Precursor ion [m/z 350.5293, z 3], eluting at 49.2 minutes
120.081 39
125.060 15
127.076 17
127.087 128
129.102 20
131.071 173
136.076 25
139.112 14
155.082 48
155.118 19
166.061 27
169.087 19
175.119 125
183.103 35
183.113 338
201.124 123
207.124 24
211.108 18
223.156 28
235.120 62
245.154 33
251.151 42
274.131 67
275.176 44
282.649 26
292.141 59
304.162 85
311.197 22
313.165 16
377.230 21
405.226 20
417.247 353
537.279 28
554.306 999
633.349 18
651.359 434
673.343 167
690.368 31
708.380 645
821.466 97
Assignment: EVLGPHLER, probability 0.99
Monoisotopic mass: 1048.5665 Da; Matched intensity: 75%; Bonds covered: 7 of 8; Source protein: Torsin-3A (TOR3A, Q9H497); Taxon: Homo sapiens; Measured neutral mass: 1048.566 Da; Stretches of unproven order: E1-V2
Labelled peaks:
120.081 39 unknown
125.060 15 unknown
127.076 17 unknown
127.087 128 internal GP-CO
129.102 20 unknown
131.071 173 unknown
136.076 25 unknown
139.112 14 unknown
155.082 48 internal GP
155.118 19 unknown
166.061 27 unknown
169.087 19 unknown
175.119 125 y(1)
183.103 35 unknown
183.113 338 unknown
201.124 123 a(2)
207.124 24 internal PH-CO
211.108 18 b(2)-H2O
223.156 28 internal HL-CO
235.120 62 internal PH
245.154 33 unknown
251.151 42 internal HL
274.131 67 unknown
275.176 44 unknown
282.649 26 unknown
292.141 59 internal GPH
304.162 85 y(2)
311.197 22 unknown
313.165 16 unknown
377.230 21 unknown
405.226 20 internal LGPH
417.247 353 y(3)
537.279 28 y(4)-NH3
554.306 999 y(4)
633.349 18 y(5)-H2O
651.359 434 y(5)
673.343 167 unknown
690.368 31 y(6)-H2O
708.380 645 y(6)
821.466 97 y(7)

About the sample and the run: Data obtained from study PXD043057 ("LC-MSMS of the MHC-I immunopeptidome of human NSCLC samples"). In terms of species, the sample is from Homo sapiens. The sample: material: lung tumor tissue; clinical group: non-small cell lung carcinoma; extract: MHC class I immunoprecipitation (W6/32), eluted peptides. The analysis was done without digesting the sample with a protease. Mass spectrometer: orbitrap.